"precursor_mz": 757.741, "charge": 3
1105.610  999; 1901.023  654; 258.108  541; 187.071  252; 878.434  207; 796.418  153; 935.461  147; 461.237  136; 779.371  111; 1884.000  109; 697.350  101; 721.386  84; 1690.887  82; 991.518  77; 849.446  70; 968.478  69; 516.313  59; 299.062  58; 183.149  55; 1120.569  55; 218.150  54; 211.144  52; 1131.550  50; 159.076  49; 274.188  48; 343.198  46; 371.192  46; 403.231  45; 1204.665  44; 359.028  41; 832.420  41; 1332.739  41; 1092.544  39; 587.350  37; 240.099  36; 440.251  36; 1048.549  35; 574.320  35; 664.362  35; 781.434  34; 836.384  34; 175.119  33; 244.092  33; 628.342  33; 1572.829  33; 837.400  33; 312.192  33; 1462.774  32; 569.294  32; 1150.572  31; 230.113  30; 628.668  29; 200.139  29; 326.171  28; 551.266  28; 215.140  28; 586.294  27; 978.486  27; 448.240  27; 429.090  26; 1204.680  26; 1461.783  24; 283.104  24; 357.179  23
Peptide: GEALPLTQEQVPLNGHAIEVR - 95%
Mods: none; Calculated monoisotopic mass: 2270.2019 Da; Backbone bonds with an ion: 15 of 20; Order taken from the database: G1-E2, P5-L6, T7-Q8, P12-L13, G15-H16
Marked peaks:
159.076 a2
175.119 y1
183.149 internal LP-CO
187.071 b2
211.144 internal LP
215.140 internal LT
230.113 a3
240.099 b3-H2O
258.108 b3
274.188 y2
312.192 internal PLT
343.198 a4
357.179 internal EQV
371.192 b4
403.231 y3
440.251 internal PLTQ
448.240 y8++
516.313 y4
569.294 internal PLTQE
587.350 y5
664.362 b7-H2O
697.350 internal PLTQEQ
781.434 y7
1105.610 y10
1204.680 y11
1332.739 y12
1461.783 y13
1690.887 y15
1884.000 y17-NH3
1901.023 y17

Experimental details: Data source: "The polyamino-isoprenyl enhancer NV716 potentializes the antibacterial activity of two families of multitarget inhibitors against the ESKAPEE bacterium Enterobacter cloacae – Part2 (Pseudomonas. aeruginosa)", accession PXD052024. The sample was sourced from Pseudomonas aeruginosa BWHPSA046. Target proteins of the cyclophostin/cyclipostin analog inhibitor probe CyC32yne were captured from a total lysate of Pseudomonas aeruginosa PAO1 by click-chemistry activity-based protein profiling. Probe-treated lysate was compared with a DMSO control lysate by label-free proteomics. The sample: strain: PAO1; material: total cell lysate; extract: streptavidin enrichment of desthiobiotin-clicked proteins. Digested with trypsin. The mass spectrometer was Q Exactive Plus. These are deconvoluted peaks, so an ion of higher charge, the precursor included, can appear at its 1+ m/z.